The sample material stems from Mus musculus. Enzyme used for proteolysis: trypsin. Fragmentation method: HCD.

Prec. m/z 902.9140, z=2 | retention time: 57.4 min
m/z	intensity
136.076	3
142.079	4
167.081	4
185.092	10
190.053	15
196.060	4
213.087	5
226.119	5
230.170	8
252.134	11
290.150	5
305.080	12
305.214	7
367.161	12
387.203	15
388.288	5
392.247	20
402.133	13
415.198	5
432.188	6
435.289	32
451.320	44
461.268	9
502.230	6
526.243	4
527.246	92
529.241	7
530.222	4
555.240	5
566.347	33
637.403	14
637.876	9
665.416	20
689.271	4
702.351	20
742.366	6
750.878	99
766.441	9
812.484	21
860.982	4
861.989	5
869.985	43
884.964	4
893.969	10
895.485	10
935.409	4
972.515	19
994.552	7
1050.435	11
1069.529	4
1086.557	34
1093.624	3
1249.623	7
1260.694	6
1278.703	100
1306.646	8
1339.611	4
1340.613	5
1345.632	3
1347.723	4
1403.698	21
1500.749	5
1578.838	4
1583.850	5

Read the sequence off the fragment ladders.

Given a precursor m/z of 902.9140 and a charge of 2+, the neutral mass equals 1803.813 Da.

y ladder (C-terminus first), start = water + proton (19.018):
y1 451.320: +432.302 = K(+304.21)
y2 566.347: +115.027 = D
y3 665.416: +99.069 = V
y4 812.484: +147.068 = F
y5 972.515: +160.031 = C(+57.02)
y6 1086.557: +114.042 = N
y7 1249.623: +163.066 = Y
y8 1306.646: +57.023 = G
y9 1403.698: +97.052 = P
y10 1500.749: +97.051 = P
Between the last y ion and the whole peptide (MH+): 304.07 = a gap that this step does not resolve

b ions in order from the N-terminus, measured from a proton (1.007):
b1 190.053: +189.046 = M(+15.99) with the terminal +42.01
b2 305.080: +115.027 = D
b3 402.133: +97.053 = P

The matching peptide is (+42.01)-M(+15.99)DPPGYNC(+57.02)FVDK(+304.21); 1803.813 Da is its calculated mass.

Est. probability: 99%
Fragment annotation: y1 = 451.320, y2 = 566.347, y3 = 665.416, y4 = 812.484, y5 = 972.515, y6 = 1086.557, y7 = 1249.623, y8 = 1306.646, y9 = 1403.698, y9++ = 702.351, y10 = 1500.749, y10++ = 750.878, b1 = 190.053, b2 = 305.080, b3 = 402.133, y6-NH3 = 1069.529, y10-NH3++ = 742.366, internal DP-CO = 185.092, internal DP = 213.087, internal PPG = 252.134, internal DPPG = 367.161, internal PPGY = 415.198, internal PGYN = 432.188, internal PPGYN = 529.241, internal PPGYNC(+57.02) = 689.271, immonium Y = 136.076, tag ion = 305.214